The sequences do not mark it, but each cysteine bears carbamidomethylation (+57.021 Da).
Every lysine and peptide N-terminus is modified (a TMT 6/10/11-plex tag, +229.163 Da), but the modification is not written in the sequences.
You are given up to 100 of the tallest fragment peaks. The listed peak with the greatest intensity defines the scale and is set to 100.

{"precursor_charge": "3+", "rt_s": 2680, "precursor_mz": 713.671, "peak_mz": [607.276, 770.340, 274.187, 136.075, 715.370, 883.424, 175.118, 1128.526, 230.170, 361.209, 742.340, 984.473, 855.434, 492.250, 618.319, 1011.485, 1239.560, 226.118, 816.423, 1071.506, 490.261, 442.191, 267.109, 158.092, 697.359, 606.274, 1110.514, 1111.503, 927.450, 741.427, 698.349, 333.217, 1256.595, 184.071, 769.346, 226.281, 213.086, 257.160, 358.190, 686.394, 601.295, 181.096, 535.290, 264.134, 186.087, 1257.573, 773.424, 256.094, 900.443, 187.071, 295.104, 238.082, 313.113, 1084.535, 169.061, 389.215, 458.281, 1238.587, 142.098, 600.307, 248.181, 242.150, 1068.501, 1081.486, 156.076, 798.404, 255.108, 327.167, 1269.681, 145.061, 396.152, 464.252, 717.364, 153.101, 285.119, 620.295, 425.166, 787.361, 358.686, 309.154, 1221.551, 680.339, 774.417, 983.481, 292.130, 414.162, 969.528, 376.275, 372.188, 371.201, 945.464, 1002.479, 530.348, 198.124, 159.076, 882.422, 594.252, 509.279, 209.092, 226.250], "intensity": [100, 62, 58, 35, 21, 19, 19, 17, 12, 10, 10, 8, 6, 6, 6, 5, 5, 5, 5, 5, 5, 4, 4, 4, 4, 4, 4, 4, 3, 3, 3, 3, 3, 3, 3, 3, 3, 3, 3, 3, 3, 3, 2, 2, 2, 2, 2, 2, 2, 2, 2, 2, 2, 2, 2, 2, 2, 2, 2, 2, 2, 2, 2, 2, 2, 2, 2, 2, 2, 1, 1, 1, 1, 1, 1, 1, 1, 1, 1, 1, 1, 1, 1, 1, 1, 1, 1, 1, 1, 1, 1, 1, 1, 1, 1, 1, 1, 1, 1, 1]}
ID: not identified

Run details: Species of origin: Homo sapiens. Sample conditions: strain: SaOS-2; material: osteosarcoma cells; tmt mix: MST4 overexpression and empty vector control, three replicates each. Proteins were proteolysed with trypsin. Fragmentation: HCD; instrument: Orbitrap Fusion.